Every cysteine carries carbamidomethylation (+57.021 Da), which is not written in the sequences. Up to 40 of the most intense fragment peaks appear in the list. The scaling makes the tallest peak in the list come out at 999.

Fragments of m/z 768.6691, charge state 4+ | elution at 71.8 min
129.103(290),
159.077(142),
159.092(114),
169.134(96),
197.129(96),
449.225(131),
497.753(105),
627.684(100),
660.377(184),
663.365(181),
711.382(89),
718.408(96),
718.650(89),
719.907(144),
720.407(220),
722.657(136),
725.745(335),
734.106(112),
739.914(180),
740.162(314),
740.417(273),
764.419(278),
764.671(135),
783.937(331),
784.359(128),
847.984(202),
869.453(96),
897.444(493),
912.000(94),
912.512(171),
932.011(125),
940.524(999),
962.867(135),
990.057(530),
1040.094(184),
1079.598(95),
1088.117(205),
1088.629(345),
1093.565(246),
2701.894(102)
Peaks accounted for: 663.365 -> y10^2+, 719.907 -> y11^2+, 783.937 -> y12^2+, 847.984 -> y13^2+, 940.524 -> y15^2+, 990.057 -> y16^2+, 660.377 -> y16^3+, 1088.117 -> y18^2+, 725.745 -> y18^3+, 739.914 -> y25^4+, 784.359 -> b7, 897.444 -> b8, 449.225 -> b8^2+, 497.753 -> b9^2+, 1093.565 -> b10, 932.011 -> y15-17^2+, 1079.598 -> y18-17^2+, 159.077 -> a2, 869.453 -> a8, 764.419 -> precursor-17^4+, 169.134 -> internal PV-28, 197.129 -> internal PV, 711.382 -> internal PNRETL, 720.407 -> y11^2+ M+1, 740.162 -> y25^4+ M+1, 740.417 -> y25^4+ M+2, 764.671 -> precursor-17^4+ M+1
Call: DAPNRETLPVVGQKQIHNRIQQLNFR (0.90)
Modified residues: none; Elemental formula: C133H219N45O39; Calculated monoisotopic mass: 3070.6537 Da; Precursor mass error: -2.1 ppm; Matched intensity: 76%; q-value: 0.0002; Protein match: Ras GTPase-activating protein-binding protein 2 (LOC113493164, A0A7E5VES6); Residues: 47-72; Measured neutral mass: 3070.647 Da

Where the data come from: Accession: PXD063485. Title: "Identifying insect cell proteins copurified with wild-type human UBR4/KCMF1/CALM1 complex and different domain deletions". organism=Trichoplusia ni. Experimental condition: strain: High Five cells; material: purified recombinant human UBR4/KCMF1/CALM1 complex with copurified insect proteins; extract: HisTrap affinity and size-exclusion purification. The protease here was Asp-N. Measured on Orbitrap Exploris 480 (HCD).